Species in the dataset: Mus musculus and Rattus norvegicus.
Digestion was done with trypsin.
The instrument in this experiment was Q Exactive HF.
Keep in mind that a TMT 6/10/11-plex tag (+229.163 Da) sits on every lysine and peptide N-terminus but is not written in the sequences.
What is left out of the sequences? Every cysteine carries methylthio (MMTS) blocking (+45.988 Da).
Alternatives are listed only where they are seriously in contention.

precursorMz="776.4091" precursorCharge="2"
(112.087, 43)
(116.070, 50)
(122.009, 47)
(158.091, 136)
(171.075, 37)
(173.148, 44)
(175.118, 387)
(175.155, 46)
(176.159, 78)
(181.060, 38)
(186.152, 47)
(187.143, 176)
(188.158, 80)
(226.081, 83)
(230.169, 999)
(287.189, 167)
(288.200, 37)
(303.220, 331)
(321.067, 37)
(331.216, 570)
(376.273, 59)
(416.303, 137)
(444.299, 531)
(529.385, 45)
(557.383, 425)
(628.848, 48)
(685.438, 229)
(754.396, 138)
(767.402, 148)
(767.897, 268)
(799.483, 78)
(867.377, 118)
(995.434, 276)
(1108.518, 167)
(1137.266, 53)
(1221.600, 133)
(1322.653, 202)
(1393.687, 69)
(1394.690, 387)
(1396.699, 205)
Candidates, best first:
1. TLIQNCGASTIR | high, 99%
Mods: only the fixed ones | Theoretical neutral mass: 1550.8112 Da | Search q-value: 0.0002 | Measured neutral mass: 1550.804 Da
Fragment assignments: {"112.087": "Imm-R-17", "158.091": "y1-17", "175.118": "y1", "230.169": "intact tag", "288.200": "y2", "303.220": "a1", "321.067": "internal-NCG", "331.216": "b1", "416.303": "a2", "444.299": "b2", "529.385": "a3", "557.383": "b3", "685.438": "b4", "767.402": "precursor-18^2", "767.897": "precursor-17^2", "799.483": "b5", "867.377": "y8", "995.434": "y9", "1108.518": "y10", "1221.600": "y11"}